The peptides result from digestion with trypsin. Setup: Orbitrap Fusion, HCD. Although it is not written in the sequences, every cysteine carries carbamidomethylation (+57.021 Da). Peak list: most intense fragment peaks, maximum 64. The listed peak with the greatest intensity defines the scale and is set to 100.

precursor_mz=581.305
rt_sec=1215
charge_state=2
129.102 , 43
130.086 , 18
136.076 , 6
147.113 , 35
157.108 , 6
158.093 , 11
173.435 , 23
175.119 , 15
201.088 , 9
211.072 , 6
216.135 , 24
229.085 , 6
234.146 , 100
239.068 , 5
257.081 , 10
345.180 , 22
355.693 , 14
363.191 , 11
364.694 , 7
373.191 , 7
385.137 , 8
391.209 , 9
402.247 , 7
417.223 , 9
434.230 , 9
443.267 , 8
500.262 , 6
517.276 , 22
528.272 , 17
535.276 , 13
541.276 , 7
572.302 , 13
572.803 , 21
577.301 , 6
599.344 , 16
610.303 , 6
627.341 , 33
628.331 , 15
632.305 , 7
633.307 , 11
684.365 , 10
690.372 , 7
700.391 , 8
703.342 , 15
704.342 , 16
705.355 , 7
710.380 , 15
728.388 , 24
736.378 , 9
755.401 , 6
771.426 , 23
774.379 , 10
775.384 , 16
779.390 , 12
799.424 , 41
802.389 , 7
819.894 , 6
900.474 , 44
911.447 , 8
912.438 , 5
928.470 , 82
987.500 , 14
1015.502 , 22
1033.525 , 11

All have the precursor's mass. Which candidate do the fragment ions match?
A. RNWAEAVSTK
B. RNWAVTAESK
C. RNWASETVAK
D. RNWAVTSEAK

B, i.e. RNWAVTAESK.

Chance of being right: 99%
Marked peaks:
| m/z | ion |
|---|---|
| 234.146 | y2 |
| 928.470 | b8 |
| 900.474 | a8 |
| 129.102 | y1-18 |
| 799.424 | b7 |
| 147.113 | y1 |
| 627.341 | b5 |
| 728.388 | b6 |
| 216.135 | y2-18 |
| 771.426 | a7 |
| 345.180 | y3-18 |
| 1015.502 | b9 |
| 130.086 | y1-17 |
| 528.272 | b4 |
| 599.344 | a5 |
| 710.380 | b6-18 |
| 987.500 | y9-18 |
| 355.693 | b6-18(2+) |
| 572.302 | precursor-18(2+) |
| 535.276 | y5 |
| 363.191 | y3 |
| 391.209 | b7-18(2+) |
| 434.230 | y4 |
| 201.088 | int. AE |
| 700.391 | a6 |
| 911.447 | b8-17 |
| 364.694 | b6(2+) |